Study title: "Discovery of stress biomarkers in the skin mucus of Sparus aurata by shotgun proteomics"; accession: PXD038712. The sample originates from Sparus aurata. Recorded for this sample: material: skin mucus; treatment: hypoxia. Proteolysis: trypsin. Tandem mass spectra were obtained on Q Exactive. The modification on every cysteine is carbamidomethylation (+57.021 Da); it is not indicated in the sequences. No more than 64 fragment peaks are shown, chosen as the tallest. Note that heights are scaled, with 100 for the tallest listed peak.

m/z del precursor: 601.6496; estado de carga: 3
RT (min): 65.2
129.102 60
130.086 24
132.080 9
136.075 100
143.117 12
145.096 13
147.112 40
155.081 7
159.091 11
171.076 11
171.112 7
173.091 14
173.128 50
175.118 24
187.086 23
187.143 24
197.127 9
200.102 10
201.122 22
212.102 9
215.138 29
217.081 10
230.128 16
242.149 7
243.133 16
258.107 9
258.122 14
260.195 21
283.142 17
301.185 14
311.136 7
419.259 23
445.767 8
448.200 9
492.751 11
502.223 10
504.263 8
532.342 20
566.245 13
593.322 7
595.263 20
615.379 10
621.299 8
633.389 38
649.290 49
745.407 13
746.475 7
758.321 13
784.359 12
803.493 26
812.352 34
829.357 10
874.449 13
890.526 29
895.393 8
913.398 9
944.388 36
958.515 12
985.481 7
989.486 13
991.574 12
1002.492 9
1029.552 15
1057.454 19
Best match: DRETFYTSGLTLGSKK (0.99)
Modifications: none
Theoretical neutral mass: 1801.9210 Da
Error: +3.3 ppm
Explained intensity: 56%
Bond coverage: 10 of 15
Taxon: Sparus aurata
Fragment ions:
y1-18	129.102
y1-17	130.086
immonium Y	136.075
GL-28 internal	143.117
y1	147.112
GL internal	171.112
LT-28 internal	187.143
LT-18 internal	197.127
LT internal	215.138
FY-28 internal	283.142
FY internal	311.136
y4	419.259
y9^2+	445.767
b7-18^2+	448.200
b4	502.223
y5	532.342
y6-18	615.379
a5	621.299
y6	633.389
b5	649.290
y7	746.475
a6	784.359
y8	803.493
b6	812.352
y9	890.526
b7-18	895.393
b7	913.398
y10	991.574
b9	1057.454